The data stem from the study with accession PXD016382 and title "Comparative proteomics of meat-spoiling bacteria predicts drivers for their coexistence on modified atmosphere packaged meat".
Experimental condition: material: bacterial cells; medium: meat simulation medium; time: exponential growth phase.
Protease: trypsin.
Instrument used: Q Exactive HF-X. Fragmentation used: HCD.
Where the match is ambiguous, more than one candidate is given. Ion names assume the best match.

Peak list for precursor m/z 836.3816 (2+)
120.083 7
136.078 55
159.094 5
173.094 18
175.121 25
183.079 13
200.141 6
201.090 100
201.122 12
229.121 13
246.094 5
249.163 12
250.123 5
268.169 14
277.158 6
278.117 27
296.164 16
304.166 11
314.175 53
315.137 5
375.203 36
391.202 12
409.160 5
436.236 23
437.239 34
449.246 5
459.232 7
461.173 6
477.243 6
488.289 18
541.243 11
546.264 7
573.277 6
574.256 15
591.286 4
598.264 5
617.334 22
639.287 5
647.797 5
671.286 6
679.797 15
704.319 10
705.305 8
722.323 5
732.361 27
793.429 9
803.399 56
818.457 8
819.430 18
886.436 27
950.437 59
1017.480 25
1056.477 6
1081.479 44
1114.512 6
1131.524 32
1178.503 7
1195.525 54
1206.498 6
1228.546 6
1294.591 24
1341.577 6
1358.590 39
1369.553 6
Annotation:
immonium Y	136.078
a2	173.094
y1	175.121
b2-H2O	183.079
b2	201.090
int NM	246.094
int IY-CO	249.163
int YN-CO	250.123
int IY	277.158
int YN	278.117
b3-H2O	296.164
y2	304.166
b3	314.175
y3	375.203
int IYN	391.202
int YNM	409.160
a4	449.246
b4-H2O	459.232
b4	477.243
y4	488.289
y9 2+	541.243
b5-H2O	573.277
b5-NH3	574.256
b5	591.286
y10 2+	598.264
y5	617.334
y11-CH4SO 2+	647.797
y11-NH3 2+	671.286
y11 2+	679.797
b6-H2O	704.319
b6-NH3	705.305
b6	722.323
y6	732.361
y7	803.399
y8-CH4SO	886.436
y8	950.437
y9-CH4SO	1017.480
y9	1081.479
y10-CH4SO	1131.524
y10-NH3	1178.503
y10	1195.525
y11-CH4SO	1294.591
y11	1358.590
Peptide: EAIYNMM(ox)ADEIAER (99%)
Modified residues: oxidation on M7
Molecular formula: C69H110N18O26S2
Error: +12.3 ppm
Intensity explained: 82%
Observed mass: 1670.749 Da
Stretches of unproven order: E1-A2